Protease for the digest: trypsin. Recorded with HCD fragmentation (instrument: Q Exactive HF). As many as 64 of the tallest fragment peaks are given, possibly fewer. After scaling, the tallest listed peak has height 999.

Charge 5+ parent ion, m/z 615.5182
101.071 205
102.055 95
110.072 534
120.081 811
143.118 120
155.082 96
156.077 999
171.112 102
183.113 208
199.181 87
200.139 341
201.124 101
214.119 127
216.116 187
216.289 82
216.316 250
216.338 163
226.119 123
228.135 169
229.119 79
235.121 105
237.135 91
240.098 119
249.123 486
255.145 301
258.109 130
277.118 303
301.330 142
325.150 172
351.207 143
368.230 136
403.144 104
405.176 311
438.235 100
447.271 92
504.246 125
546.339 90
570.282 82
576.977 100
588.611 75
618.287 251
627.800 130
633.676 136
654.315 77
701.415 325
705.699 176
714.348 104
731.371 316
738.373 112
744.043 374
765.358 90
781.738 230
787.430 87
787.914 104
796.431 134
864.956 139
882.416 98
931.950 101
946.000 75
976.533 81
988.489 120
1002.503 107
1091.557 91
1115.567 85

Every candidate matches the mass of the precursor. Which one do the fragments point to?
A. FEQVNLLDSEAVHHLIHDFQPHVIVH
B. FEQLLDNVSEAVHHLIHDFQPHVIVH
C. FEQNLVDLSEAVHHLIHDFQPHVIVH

A: FEQVNLLDSEAVHHLIHDFQPHVIVH. Matched b and y ion counts: 20 for A, 14 for B and 16 for C.

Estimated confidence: 0.99
Peak assignments: 156.08 y1 | 255.15 y2 | 368.23 y3 | 701.42 y6 | 351.21 y6++ | 976.53 y8 | 1091.56 y9 | 796.43 y13++ | 864.96 y14++ | 576.98 y14+++ | 633.68 y16+++ | 705.70 y18+++ | 1115.57 y19++ | 744.04 y19+++ | 781.74 y20+++ | 277.12 b2 | 405.18 b3 | 504.25 b4 | 618.29 b5 | 731.37 b6 | 237.14 y2-H2O | 787.43 y13-H2O++ | 787.91 y13-NH3++ | 714.35 b6-NH3 | 249.12 a2 | 143.12 int. AV-CO | 171.11 int. AV | 200.14 int. QV-CO | 201.12 int. LD-CO | 214.12 int. VN | 226.12 int. QP | 228.14 int. QV | 229.12 int. LD | 235.12 int. PH | 240.10 int. EQ-H2O | 258.11 int. EQ | 403.14 int. DSEA | 447.27 int. PHVI | 546.34 int. PHVIV | 101.07 immonium Q | 102.06 immonium E | 110.07 immonium H | 120.08 immonium F